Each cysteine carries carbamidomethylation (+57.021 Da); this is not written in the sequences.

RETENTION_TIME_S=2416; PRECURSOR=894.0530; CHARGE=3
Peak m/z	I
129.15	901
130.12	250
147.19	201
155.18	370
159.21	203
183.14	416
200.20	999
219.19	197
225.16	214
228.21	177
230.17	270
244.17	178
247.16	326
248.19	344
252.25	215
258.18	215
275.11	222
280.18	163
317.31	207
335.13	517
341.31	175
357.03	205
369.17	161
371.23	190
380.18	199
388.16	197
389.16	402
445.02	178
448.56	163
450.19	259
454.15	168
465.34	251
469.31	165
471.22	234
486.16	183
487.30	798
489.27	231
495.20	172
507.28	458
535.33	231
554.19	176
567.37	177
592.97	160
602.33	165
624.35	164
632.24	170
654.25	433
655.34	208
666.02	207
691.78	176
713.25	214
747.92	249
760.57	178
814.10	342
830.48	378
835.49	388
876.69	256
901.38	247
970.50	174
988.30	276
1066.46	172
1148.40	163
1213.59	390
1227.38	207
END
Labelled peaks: 129.15 -> y1-H2O | 147.19 -> y1 | 200.20 -> a2 | 228.21 -> b2 | 248.19 -> y2 | 335.13 -> y3 | 450.19 -> y4 | 454.15 -> b4-NH3 | 471.22 -> b4 | 507.28 -> y5 | 654.25 -> y6 | 655.34 -> y6 isotope | 713.25 -> b6 | 901.38 -> y8 | 988.30 -> y9 | 1148.40 -> y10
Ranking:
  NLKDELHHSGWNTCSSCFGDSTK, probability 0.99
Modified residues: only the fixed ones
Formula: C111H166N34O40S2
Precursor mass error: -2.6 ppm
Matched intensity: 34%
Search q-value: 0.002
Source protein: Methanethiol oxidase (SELENBP1, Q13228)
Location: 67-89
Taxon: Homo sapiens
Precursor neutral mass: 2679.137 Da

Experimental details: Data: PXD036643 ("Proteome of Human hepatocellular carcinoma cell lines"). The sample was obtained from Homo sapiens. The sample: run type: fraction series; strain: HCCLM3; material: cultured cells; health: hepatocellular carcinoma; medium: DMEM with 10% fetal bovine serum; extract: whole-cell lysate tryptic peptides, high-pH reversed-phase fractionated; fraction: 4. Enzyme used for proteolysis: trypsin. Measured on Q Exactive HF (HCD). Expect fragment mass errors of up to 0.5 m/z.